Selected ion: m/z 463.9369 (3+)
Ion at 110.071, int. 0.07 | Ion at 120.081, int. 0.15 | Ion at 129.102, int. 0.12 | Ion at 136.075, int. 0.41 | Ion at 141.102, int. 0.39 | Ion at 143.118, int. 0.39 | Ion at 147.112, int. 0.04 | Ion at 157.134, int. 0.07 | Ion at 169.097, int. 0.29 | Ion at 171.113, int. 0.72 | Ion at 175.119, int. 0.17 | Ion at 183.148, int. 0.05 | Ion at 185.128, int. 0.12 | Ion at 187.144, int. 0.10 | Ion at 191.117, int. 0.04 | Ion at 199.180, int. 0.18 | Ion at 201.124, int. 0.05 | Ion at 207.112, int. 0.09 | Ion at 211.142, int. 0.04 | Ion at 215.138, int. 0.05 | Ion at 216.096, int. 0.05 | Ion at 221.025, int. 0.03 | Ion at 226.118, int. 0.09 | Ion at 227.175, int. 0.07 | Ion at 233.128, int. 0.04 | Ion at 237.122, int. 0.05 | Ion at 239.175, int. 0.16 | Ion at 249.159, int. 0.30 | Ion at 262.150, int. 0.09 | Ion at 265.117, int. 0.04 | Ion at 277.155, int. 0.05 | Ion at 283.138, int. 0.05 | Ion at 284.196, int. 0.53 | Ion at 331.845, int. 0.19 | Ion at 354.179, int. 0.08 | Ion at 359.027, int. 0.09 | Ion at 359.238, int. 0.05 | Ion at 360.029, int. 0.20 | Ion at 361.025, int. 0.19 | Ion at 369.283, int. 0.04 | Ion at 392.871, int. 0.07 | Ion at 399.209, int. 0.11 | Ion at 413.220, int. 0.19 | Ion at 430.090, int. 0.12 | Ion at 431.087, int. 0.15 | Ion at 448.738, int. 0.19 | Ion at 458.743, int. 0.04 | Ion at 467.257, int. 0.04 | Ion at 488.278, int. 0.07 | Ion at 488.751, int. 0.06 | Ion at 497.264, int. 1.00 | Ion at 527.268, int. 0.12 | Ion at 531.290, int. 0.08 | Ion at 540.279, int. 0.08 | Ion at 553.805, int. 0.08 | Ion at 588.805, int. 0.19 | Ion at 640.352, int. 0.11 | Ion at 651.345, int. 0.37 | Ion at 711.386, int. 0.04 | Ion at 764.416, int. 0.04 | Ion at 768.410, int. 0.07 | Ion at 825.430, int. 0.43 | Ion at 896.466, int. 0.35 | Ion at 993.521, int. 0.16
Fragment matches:
  175.119 y1
  262.150 y2
  399.209 y3
  527.268 y4
  640.352 y5
  711.386 y6
  768.410 y7
  825.430 y8
  413.220 y8(2+)
  896.466 y9
  448.738 y9(2+)
  993.521 y10
  497.264 y10(2+)
  553.805 y11(2+)
  171.113 b2
  284.196 b3
  488.751 y10-NH3(2+)
  143.118 a2
  141.102 int. PA-CO
  157.134 int. AL-CO
  169.097 int. PA
  183.148 int. LP-CO
  185.128 int. AL
  199.180 int. LL-CO
  211.142 int. LP
  226.118 int. PAG
  227.175 int. LL
  283.138 int. PAGG
  354.179 int. PAGGA
  467.257 int. PAGGAL
  110.071 Imm-H
Possible identities:
- VALLPAGGALQHSR, confident, 99%
Modified residues: none | Calculated monoisotopic mass: 1388.7888 Da | Bond coverage: 12 of 13 | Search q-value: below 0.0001 | Organism: Homo sapiens | Residues whose order the peaks leave open: V1-A2

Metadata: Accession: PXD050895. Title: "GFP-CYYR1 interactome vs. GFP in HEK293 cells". The sample was sourced from Homo sapiens. Sample conditions: strain: HEK293; material: cell lysate; extract: GFP-Trap affinity pull-down. Enzymatic digestion was performed using trypsin. Instrument: Q Exactive HF-X (fragmentation by HCD).